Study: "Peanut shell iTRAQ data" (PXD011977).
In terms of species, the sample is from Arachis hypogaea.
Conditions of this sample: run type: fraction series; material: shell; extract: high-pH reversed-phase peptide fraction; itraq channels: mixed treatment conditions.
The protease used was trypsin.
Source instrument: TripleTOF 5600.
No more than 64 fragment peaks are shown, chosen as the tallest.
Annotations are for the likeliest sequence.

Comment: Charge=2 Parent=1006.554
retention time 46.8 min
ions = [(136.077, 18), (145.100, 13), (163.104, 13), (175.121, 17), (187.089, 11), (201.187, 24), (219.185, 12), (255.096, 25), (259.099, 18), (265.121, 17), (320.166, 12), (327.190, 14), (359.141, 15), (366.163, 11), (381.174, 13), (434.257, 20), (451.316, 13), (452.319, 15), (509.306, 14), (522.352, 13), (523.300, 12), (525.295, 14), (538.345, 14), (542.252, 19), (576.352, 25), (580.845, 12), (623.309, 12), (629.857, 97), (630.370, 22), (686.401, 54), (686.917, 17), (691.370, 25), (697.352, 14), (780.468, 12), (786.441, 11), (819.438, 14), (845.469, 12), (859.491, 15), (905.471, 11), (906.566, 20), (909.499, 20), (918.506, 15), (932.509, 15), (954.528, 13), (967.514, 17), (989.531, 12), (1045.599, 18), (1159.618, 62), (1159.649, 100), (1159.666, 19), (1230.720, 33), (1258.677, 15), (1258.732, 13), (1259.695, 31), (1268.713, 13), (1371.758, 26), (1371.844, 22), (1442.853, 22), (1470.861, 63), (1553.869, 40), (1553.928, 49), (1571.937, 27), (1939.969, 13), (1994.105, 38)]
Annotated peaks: 542.25 y5 | 967.51 y9 | 576.35 b2 +(+304.21)-RD | 691.37 b3 +D | 819.44 b4 +Q | 932.51 b5 +I | 1045.60 b6 +L | 1159.65 b7 +N | 629.86 b8 2+ +V | 686.40 b9 2+ +L | 1470.86 b10 +V | 1571.94 b11 +T | 918.51 b13 2+ +YT | 623.31 y6-H2O | 1553.87 b11-H2O | 859.49 b12-NH3 2+ | 909.50 b13-H2O 2+ | 265.12 int TY | 136.08 immonium Y
Call: (+304.21)-RDDQILNVLVTYTAS
Estimated probability: 0.99
Calculated monoisotopic mass: 2011.0893 Da
Share of listed intensity explained: 43%
Bonds covered: 11 of 14
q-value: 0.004